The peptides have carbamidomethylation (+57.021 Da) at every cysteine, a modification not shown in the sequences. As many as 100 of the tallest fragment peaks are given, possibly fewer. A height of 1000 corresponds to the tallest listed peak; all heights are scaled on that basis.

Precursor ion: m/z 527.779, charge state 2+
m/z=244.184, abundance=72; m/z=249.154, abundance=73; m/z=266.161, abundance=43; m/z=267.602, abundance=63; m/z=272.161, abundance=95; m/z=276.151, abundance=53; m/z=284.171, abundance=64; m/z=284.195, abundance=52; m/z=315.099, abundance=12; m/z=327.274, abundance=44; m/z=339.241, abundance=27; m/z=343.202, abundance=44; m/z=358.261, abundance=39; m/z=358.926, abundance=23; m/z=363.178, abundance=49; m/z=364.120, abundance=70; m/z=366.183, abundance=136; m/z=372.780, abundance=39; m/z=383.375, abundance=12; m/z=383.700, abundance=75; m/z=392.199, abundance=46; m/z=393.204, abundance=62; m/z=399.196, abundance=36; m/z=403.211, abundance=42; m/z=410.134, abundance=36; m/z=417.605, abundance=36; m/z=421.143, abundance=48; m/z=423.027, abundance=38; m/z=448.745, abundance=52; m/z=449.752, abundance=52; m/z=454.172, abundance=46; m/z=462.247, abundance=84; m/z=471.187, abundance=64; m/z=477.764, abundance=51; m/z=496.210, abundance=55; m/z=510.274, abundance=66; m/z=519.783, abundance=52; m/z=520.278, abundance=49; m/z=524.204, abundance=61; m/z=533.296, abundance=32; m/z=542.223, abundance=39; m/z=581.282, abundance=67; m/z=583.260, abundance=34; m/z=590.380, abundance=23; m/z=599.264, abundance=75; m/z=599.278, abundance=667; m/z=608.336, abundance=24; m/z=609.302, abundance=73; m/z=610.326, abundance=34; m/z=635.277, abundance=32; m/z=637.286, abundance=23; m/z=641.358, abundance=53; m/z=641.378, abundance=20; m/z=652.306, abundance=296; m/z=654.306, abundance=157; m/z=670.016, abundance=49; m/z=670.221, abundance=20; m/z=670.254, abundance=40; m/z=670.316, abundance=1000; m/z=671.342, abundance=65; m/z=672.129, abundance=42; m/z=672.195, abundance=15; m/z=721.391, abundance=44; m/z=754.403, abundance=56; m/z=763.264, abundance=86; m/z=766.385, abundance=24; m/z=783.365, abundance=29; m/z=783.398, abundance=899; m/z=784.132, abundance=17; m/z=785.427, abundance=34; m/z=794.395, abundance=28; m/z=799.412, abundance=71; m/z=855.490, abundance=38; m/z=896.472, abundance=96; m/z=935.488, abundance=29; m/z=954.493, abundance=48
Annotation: 670.316: y6 | 783.398: y7 | 599.278: y5 | 652.306: y6-H2O | 896.472: y8 | 272.161: b3 | 284.171: y2 | 284.195: internal GII | 448.745: y8²⁺ | 392.199: y7²⁺ | 266.161: y2-H2O | 399.196: y3 | 935.488: y9-H2O
Match: TGIIAAEDHK
Confidence in the match: secure
Runners-up: nothing close
PTMs: none; Elemental formula: C45H75N13O16; Matched intensity: 52%; Backbone bonds with an ion: 6 of 9; Protein match: Argininosuccinate lyase (argH, Q57AS3); Observed mass: 1053.543 Da; Residues whose order the peaks leave open: T1-G2, A6-E7, H9-K10

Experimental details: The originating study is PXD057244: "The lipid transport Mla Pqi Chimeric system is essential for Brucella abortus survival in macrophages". This sample is of Brucella abortus origin. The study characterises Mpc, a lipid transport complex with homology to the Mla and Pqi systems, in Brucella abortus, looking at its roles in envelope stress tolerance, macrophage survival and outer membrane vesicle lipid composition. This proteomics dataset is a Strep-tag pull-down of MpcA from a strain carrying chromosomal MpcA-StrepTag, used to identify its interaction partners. The sample: material: cell lysate; extract: Strep-tag affinity pull-down of MpcA (MagStrep XT beads). The peptides result from digestion with trypsin. The instrument used was timsTOF Pro.